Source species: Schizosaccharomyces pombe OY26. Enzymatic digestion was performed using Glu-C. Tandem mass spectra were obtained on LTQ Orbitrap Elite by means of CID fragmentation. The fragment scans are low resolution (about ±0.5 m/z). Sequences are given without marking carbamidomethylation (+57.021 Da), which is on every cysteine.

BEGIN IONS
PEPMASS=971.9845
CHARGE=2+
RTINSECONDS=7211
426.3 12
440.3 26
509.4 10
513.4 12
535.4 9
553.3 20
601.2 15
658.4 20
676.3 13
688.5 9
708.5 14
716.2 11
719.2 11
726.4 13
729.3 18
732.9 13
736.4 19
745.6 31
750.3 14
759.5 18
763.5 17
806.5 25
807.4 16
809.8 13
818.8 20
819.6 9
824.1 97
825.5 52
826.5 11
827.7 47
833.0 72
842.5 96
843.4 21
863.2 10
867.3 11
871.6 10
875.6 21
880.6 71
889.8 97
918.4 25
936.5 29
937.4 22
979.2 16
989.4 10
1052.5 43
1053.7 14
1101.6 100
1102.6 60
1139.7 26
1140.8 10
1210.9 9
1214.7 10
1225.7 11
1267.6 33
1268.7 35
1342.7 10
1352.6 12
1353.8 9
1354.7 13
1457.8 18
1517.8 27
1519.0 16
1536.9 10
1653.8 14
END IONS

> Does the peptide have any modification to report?
Negative.

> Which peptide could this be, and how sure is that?
CEPVDKLPLSQSYFIF (confidence 99%)

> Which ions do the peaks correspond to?
426.3 y3, 676.3 y5, 1101.6 y9, 1214.7 y10, 1342.7 y11, 1457.8 y12, 1653.8 y14, 827.7 y14^2+, 601.2 b5, 729.3 b6, 842.5 b7, 1052.5 b9, 1139.7 b10, 1267.6 b11, 1354.7 b12, 1517.8 b13, 759.5 b13^2+, 833.0 b14^2+, 889.8 b15^2+, 658.4 y5-H2O, 825.5 b7-NH3, 826.5 b7-NH3 13C, 843.4 b7 13C, 1102.6 y9 13C, 1140.8 b10 13C

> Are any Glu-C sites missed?
Missed sites: 0.

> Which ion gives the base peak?
The annotation at m/z 1101.6 is y9, which stands for the last 9 residues (PLSQSYFIF), charge 1+.